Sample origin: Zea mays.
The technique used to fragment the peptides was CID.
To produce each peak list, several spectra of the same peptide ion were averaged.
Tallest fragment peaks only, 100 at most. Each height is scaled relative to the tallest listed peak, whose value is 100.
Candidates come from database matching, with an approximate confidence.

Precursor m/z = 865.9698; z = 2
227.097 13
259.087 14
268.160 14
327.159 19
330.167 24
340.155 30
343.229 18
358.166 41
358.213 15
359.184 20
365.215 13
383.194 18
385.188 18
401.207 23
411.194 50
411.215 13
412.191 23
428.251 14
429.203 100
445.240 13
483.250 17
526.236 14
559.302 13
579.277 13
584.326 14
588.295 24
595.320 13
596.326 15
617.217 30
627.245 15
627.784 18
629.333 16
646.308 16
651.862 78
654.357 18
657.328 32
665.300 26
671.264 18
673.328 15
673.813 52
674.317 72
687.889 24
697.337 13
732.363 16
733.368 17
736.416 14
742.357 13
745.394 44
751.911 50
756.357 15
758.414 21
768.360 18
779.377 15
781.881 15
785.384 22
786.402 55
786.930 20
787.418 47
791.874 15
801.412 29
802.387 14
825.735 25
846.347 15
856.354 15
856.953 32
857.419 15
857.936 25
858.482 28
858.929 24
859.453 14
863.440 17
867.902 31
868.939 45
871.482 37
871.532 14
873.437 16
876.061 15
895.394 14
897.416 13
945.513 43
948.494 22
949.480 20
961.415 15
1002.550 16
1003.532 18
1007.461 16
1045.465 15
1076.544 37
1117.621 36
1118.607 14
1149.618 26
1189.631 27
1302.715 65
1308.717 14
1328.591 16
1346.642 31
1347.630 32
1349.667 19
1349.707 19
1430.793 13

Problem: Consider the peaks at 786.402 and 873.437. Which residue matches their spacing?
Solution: Here the gap is 87.035, a match for serine (S) with its residue mass of 87.032.

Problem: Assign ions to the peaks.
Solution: 429.20 b6, 651.86 y12 2+, 1302.72 y12, 786.40 b9, 411.19 b6-H2O, 787.42 b9 isotope, 745.39 y7, 945.51 y9, 358.17 b5, 856.95 parent-H2O 2+, 340.16 b5-H2O, 858.48 y8, 412.19 b6-H2O isotope, 401.21 a6, 758.41 a9, 786.93 y16 2+, 343.23 y3, 873.44 b10, 673.33 b8, 358.21 int(PFL), 445.24 int(PFLS), 559.30 y5

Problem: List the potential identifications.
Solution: SAAAGAPFLSISVTDPVK (99%)

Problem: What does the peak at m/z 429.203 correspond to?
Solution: The peak at m/z 429.203 is assigned to b6, which represents the first 6 residues (SAAAGA), charge 1+.

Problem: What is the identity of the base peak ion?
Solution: The identity of the m/z 429.203 peak is b6: the first 6 residues (SAAAGA), charge 1+.

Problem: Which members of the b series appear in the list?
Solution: b5, b6, b8, b9 and b10.